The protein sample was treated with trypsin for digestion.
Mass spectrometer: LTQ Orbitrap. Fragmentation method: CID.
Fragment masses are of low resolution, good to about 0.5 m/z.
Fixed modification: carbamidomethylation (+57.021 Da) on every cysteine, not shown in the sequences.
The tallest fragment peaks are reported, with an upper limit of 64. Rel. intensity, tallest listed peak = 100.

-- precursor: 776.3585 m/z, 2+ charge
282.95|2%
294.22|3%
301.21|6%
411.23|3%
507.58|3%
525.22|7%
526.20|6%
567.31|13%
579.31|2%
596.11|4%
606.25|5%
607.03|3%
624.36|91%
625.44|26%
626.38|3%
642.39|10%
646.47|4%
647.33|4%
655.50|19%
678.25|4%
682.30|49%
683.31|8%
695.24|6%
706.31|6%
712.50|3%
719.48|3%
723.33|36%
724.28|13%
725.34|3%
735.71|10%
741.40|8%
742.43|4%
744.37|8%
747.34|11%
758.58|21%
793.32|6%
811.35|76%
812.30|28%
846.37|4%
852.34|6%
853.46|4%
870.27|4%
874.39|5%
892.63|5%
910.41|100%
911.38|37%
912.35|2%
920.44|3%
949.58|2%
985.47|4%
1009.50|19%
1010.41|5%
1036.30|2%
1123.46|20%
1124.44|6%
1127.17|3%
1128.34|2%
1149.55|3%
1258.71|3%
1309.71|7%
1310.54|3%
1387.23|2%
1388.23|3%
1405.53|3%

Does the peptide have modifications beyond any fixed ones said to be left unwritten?
Yes. Modification(s): oxidation on M12.

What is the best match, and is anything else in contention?
ELGENVVEDCLM(ox)K, secure

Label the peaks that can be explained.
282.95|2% none
294.22|3% y2
301.21|6% none
411.23|3% b4-H2O
507.58|3% none
525.22|7% b5-H2O
526.20|6% none
567.31|13% y4
579.31|2% none
596.11|4% none
606.25|5% none
607.03|3% none
624.36|91% b6-H2O
625.44|26% b6-H2O M+1
626.38|3% none
642.39|10% b6
646.47|4% none
647.33|4% none
655.50|19% y11++
678.25|4% none
682.30|49% y5
683.31|8% y5 M+1
695.24|6% none
706.31|6% none
712.50|3% none
719.48|3% none
723.33|36% b7-H2O
724.28|13% b7-H2O M+1
725.34|3% none
735.71|10% none
741.40|8% b7
742.43|4% b7 M+1
744.37|8% none
747.34|11% none
758.58|21% none
793.32|6% y6-H2O
811.35|76% y6
812.30|28% y6 M+1
846.37|4% none
852.34|6% b8-H2O
853.46|4% none
870.27|4% none
874.39|5% none
892.63|5% none
910.41|100% y7
911.38|37% y7 M+1
912.35|2% none
920.44|3% none
949.58|2% none
985.47|4% b9
1009.50|19% y8
1010.41|5% y8 M+1
1036.30|2% none
1123.46|20% y9
1124.44|6% y9 M+1
1127.17|3% none
1128.34|2% none
1149.55|3% none
1258.71|3% b11
1309.71|7% y11
1310.54|3% y11 M+1
1387.23|2% none
1388.23|3% none
1405.53|3% b12

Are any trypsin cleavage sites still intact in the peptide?
Missed cleavages: none.